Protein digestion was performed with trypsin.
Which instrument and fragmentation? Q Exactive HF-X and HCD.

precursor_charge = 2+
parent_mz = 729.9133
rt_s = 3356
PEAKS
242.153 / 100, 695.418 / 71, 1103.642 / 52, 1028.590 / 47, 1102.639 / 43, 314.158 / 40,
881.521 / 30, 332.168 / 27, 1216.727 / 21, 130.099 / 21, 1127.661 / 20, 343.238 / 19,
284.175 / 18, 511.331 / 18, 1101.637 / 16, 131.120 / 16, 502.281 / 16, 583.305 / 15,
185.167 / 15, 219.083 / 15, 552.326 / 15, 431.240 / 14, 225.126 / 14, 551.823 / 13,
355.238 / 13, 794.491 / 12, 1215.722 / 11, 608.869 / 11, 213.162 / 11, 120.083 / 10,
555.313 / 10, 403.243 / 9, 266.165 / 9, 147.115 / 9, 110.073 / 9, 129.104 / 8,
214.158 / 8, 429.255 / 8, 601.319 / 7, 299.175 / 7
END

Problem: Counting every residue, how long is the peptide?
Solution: The peptide has 14 residues.

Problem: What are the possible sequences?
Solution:
1. MSIVFSVPSPAPVK (prob. 99%)

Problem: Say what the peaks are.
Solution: y7 (695.418); y10 (1028.590); b3-H2O (314.158); y9 (881.521); b3 (332.168); y11 (1127.661); y3 (343.238); y5 (511.331); IV-CO internal (185.167); b2 (219.083); b4 (431.240); y8 (794.491); IV internal (213.162); immonium F (120.083); a4 (403.243); y1 (147.115); y1-H2O (129.104)